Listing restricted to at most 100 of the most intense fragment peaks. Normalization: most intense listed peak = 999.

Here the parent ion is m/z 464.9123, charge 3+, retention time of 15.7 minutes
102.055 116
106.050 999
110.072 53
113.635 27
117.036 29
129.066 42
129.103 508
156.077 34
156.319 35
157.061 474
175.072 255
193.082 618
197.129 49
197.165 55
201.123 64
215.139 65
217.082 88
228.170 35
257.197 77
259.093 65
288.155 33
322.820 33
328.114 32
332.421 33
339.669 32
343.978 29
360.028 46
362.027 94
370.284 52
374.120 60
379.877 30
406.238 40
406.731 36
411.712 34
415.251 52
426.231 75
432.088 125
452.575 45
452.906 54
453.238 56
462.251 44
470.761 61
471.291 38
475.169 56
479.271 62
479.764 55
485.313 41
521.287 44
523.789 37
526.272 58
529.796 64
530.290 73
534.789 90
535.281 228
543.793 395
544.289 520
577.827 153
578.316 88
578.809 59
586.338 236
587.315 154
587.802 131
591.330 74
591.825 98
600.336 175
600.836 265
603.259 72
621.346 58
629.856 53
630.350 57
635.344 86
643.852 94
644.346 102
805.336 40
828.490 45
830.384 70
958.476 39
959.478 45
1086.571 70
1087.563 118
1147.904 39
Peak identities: 106.05 (y1 +S), 193.08 (y2 +S), 257.20 (b2 +KK), 129.10 (b2++), 370.28 (b3 +L), 485.31 (b4 +N[+0.9840]), 479.76 (b8++), 1087.56 (b9 +E), 544.29 (b9++), 600.84 (b10++ +I), 644.35 (b11++ +S), 175.07 (y2-H2O), 288.16 (y3-H2O), 406.24 (b7-H2O++), 406.73 (b7-NH3++), 470.76 (b8-H2O++), 535.28 (b9-H2O++), 591.83 (b10-H2O++), 635.34 (b11-H2O++), 201.12 (internal-IS), 217.08 (internal-TD), 259.09 (internal-EE), 374.12 (internal-DEE), 475.17 (internal-TDEE), 102.06 (imm(E))
Peptide matches:
1. KKLN[+0.9840]KTDEEISS | 95%
PTMs: deamidation on N4; Precursor mass error: +0.5 ppm; Bonds covered: 7 of 11; From protein: Syntaxin-binding protein 1 (STXBP1, P61764); Residues: 583-594; Measured neutral mass: 1391.715 Da; Order not shown by the fragments: K5-E8

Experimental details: Taxonomy: Homo sapiens. Proteolysis was carried out with chymotrypsin. Acquisition: HCD on Q Exactive Plus.